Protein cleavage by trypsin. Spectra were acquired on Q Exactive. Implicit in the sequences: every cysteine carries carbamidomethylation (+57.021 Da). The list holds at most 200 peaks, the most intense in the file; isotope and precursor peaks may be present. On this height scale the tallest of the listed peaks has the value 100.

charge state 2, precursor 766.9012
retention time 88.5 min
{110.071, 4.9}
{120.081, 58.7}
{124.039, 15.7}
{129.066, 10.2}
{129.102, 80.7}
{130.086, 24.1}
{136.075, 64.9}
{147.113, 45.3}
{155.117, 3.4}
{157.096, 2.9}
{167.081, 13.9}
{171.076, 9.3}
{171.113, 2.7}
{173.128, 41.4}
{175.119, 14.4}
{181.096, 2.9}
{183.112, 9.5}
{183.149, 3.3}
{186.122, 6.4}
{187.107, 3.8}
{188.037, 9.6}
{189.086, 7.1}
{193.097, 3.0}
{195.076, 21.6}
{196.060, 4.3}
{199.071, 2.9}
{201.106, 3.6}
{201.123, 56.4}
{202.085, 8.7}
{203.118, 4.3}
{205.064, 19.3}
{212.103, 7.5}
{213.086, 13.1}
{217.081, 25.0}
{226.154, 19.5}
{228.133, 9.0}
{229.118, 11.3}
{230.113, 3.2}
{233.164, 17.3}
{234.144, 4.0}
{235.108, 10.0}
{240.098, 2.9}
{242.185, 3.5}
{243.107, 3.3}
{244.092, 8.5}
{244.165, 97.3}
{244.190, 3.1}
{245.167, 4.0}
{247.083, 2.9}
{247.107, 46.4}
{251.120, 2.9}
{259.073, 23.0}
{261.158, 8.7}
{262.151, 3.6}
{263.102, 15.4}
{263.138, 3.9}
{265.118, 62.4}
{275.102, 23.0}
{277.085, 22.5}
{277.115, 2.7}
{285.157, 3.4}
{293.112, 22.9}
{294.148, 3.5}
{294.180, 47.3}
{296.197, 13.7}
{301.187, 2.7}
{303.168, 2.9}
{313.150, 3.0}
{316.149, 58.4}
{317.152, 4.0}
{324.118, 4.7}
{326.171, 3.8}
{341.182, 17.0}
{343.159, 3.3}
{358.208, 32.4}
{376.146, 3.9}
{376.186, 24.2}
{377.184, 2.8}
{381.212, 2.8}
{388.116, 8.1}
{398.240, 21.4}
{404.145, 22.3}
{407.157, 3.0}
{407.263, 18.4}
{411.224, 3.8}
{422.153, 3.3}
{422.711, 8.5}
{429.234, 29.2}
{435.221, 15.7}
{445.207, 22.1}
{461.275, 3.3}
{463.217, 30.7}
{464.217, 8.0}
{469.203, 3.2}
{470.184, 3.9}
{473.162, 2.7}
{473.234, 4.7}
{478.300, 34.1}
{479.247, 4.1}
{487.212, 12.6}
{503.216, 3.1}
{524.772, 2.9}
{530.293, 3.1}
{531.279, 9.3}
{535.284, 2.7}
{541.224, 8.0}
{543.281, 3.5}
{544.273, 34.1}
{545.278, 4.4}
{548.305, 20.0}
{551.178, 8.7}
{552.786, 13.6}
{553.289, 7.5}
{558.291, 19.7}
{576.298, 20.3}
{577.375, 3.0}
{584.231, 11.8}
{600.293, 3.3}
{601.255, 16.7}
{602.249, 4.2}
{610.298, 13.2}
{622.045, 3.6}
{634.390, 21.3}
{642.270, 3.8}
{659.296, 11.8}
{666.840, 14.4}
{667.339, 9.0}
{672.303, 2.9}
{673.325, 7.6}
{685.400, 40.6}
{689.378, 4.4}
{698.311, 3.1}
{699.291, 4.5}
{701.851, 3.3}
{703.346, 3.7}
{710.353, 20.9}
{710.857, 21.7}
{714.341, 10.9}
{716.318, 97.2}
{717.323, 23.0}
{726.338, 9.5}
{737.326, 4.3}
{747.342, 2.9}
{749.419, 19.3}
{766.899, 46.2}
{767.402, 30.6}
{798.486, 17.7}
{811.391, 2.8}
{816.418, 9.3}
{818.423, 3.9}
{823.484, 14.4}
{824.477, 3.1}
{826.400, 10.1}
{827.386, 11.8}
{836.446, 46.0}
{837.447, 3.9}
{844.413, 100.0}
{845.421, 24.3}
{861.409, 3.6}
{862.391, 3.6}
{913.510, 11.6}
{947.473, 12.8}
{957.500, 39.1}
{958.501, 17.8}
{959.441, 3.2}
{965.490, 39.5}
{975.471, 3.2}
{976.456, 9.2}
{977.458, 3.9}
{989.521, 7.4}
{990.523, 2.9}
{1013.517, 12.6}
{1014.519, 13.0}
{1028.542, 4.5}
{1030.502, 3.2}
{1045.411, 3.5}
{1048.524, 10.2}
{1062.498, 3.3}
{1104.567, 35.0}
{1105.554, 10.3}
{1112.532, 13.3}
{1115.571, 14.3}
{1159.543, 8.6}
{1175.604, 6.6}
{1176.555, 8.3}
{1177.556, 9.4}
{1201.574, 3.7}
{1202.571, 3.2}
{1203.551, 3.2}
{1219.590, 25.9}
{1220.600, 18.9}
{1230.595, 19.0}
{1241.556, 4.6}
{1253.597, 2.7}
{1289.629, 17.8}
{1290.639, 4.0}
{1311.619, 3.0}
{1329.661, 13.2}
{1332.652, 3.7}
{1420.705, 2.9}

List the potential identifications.
ISLDFIKGDADNPK
ID confidence: 0.99

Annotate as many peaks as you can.
120.081 -> immonium F, 129.102 -> y1-H2O, 130.086 -> y1-NH3, 147.113 -> y1, 173.128 -> a2, 183.112 -> b2-H2O, 201.123 -> b2, 226.154 -> y2-H2O, 244.092 -> GDA internal, 244.165 -> y2, 245.167 -> y2+i, 296.197 -> b3-H2O, 316.149 -> SLD internal, 317.152 -> SLD internal+i, 341.182 -> y3-NH3, 358.208 -> y3, 376.186 -> LDF internal, 411.224 -> b4-H2O, 422.711 -> y8(2+), 429.234 -> b4, 463.217 -> SLDF internal, 464.217 -> SLDF internal+i, 473.234 -> y4, 479.247 -> y9(2+), 544.273 -> y5, 545.278 -> y5+i, 548.305 -> a5, 552.786 -> y10(2+), 553.289 -> y10(2+)+i, 558.291 -> b5-H2O, 576.298 -> b5, 610.298 -> y11(2+), 642.270 -> y6-NH3, 659.296 -> y6, 666.840 -> y12(2+), 667.339 -> y12(2+)+i, 689.378 -> b6, 698.311 -> y7-H2O, 699.291 -> y7-NH3, 701.851 -> y13-NH3(2+), 710.353 -> y13(2+), 710.857 -> y13(2+)+i, 716.318 -> y7, 717.323 -> y7+i, 766.899 -> precursor(2+), 767.402 -> precursor(2+)+i, 826.400 -> y8-H2O, 827.386 -> y8-NH3, 844.413 -> y8, 845.421 -> y8+i, 957.500 -> y9, 958.501 -> y9+i, 989.521 -> b9, 990.523 -> b9+i, 1104.567 -> y10, 1201.574 -> y11-H2O, 1202.571 -> y11-H2O+i, 1219.590 -> y11, 1220.600 -> y11+i, 1289.629 -> b12, 1290.639 -> b12+i
Likely interfering peptide: EYEM(ox)ESDGVALFK, 2+, precursor 767.34. Ions: 293.112 -> b2, 294.180 -> y2, 407.263 -> y3, 422.153 -> b3, 478.300 -> y4, 634.390 -> y6, 749.419 -> y7, 836.446 -> y8, 965.490 -> y9, 1112.532 -> y10